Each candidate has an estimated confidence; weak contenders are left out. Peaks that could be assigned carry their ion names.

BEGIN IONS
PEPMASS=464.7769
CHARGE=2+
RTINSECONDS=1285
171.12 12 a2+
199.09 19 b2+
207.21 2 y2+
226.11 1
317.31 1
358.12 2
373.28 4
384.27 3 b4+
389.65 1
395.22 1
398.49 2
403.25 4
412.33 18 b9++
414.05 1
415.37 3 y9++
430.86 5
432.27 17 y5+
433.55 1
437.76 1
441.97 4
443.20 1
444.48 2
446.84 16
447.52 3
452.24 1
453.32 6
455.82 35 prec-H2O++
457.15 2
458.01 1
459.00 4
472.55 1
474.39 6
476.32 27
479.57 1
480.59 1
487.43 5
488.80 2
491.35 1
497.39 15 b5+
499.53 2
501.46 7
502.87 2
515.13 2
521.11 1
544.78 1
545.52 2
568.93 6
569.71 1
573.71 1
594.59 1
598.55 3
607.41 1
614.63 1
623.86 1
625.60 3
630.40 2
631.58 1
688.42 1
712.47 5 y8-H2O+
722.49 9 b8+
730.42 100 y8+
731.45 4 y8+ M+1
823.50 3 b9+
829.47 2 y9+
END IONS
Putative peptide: VVGKIPGATS (confidence 0.99)
Modified residues: none
Chemical formula: C41H73N11O13
Calculated mass: 927.5389 Da
Error: +0.3 ppm
Precursor neutral mass: 927.539 Da
Stretches of unproven order: G3-K4, P6-A8

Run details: Sampled organism(s): Magallana gigas. Recorded for this sample: material: gill mitochondria. Proteolytic enzyme: trypsin. Acquired with CID fragmentation. Fragments were measured at unit resolution, so match them within 0.5 m/z.